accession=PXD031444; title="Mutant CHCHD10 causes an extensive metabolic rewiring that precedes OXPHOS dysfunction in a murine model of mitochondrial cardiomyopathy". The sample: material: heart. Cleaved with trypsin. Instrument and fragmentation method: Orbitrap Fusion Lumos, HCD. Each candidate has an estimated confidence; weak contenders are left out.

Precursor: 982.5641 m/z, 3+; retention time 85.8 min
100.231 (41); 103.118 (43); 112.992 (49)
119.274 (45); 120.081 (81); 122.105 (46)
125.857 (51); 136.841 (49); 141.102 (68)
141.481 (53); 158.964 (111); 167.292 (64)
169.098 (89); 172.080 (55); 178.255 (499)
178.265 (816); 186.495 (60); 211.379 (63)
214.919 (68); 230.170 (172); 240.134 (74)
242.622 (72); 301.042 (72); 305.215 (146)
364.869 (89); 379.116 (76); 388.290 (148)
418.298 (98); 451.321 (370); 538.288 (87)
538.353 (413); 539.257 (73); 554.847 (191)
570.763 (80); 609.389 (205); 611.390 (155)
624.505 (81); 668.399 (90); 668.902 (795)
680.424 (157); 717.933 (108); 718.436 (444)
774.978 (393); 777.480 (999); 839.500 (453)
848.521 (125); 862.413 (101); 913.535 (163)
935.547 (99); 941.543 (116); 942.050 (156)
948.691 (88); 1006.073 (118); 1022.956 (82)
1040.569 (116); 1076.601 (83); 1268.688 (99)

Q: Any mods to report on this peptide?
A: Yes. Modification entry: a TMTpro tag on the N-terminus, a TMTpro tag on K3 and a TMTpro tag on K19.

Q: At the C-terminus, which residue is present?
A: Residue: lysine (K).

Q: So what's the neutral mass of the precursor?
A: The calculation (m/z − 1.00728) × 3 returns 2944.670 Da.

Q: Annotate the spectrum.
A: {"y1+": 451.321, "y2+": 538.353, "y3+": 609.389, "y4+": 680.424, "y5+": 777.480, "y6+": 848.521, "y7+": 935.547, "y10+": 1268.688, "b1+": 418.298, "b4++": 554.847, "b5++": 611.390, "b6++": 668.902, "b7++": 718.436, "b8++": 774.978, "b9++": 839.500, "b11++": 941.543, "b12++": 1006.073, "b13-H2O++": 1040.569, "AP-CO internal": 141.102, "AP internal": 169.098, "APA internal": 240.134, "imm(F)": 120.081, "whole tag": 305.215, "b11++ isotope": 942.050}

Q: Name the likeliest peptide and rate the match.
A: (tmtpro)-LEK(tmtpro)EIDVLEFGESAPAASK(tmtpro) - near certain, 99%